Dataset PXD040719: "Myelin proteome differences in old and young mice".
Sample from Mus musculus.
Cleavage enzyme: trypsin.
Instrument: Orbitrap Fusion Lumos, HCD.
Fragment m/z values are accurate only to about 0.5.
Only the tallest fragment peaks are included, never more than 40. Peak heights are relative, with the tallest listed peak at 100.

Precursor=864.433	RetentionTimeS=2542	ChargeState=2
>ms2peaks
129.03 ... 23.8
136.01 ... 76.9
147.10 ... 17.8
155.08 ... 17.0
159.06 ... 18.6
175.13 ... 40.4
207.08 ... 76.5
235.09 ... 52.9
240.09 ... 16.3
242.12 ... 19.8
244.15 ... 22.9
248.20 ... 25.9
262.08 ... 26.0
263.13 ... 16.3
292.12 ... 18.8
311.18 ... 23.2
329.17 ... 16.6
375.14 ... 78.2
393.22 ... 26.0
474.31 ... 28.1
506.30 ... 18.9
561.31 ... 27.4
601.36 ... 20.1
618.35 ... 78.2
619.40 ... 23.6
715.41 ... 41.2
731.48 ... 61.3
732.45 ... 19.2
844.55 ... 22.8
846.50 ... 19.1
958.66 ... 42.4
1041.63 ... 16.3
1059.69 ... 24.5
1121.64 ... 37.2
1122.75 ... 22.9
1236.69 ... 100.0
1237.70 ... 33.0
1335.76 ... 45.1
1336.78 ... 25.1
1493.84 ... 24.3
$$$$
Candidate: YAGTVDYNIIGWLDK (0.99)
Mods: none
Matched intensity: 71%
Bond coverage: 12 of 14
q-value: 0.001
Specificity: one end was not made by the enzyme
Matched peaks:
147.10 y1 +K
262.08 y2 +D
561.31 y4 +WL
618.35 y5 +G
731.48 y6 +I
844.55 y7 +I
958.66 y8 +N
1121.64 y9 +Y
1236.69 y10 +D
1335.76 y11 +V
1493.84 y13 +GT
235.09 b2 +YA
292.12 b3 +G
393.22 b4 +T
244.15 y2-H2O
601.36 y5-NH3
474.31 b5-H2O
207.08 a2
375.14 y3 or b4-H2O
159.06 imm. W
619.40 y5 M+1
732.45 y6 M+1
1122.75 y9 M+1
1237.70 y10 M+1
1336.78 y11 M+1